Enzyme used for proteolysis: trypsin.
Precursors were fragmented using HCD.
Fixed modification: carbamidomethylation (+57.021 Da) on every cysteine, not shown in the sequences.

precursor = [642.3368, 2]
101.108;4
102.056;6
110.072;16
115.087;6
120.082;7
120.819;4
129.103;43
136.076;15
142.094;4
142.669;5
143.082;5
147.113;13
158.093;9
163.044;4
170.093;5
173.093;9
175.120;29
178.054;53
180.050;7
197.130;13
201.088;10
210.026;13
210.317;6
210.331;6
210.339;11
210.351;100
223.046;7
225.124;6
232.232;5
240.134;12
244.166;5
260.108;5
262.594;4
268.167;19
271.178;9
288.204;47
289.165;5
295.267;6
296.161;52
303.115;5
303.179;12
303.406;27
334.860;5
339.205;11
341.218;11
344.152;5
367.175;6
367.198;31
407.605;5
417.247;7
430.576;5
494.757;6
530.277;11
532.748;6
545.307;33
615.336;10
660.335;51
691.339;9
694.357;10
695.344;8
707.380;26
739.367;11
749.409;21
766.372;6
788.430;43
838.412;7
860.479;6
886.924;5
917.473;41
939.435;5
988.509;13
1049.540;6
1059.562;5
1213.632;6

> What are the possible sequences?
[-17.0265]-QLAAEKDQEIR 99%

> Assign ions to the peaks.
m/z 296.16: b3
m/z 660.34: y5
m/z 288.20: y2
m/z 788.43: y6
m/z 917.47: y7
m/z 545.31: y4
m/z 367.20: b4
m/z 175.12: y1
m/z 268.17: a3
m/z 988.51: y8
m/z 197.13: a2
m/z 339.21: a4
m/z 739.37: b7
m/z 530.28: y9²⁺
m/z 201.09: AE internal
m/z 271.18: y2-NH3
m/z 173.09: AE-CO internal
m/z 158.09: y1-NH3
m/z 417.25: y3
m/z 102.06: imm(E)
m/z 494.76: y8²⁺
m/z 225.12: b2
m/z 115.09: AA-CO internal
m/z 143.08: AA internal
m/z 101.11: imm(K)

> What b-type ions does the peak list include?
b2, b3, b4 and b7.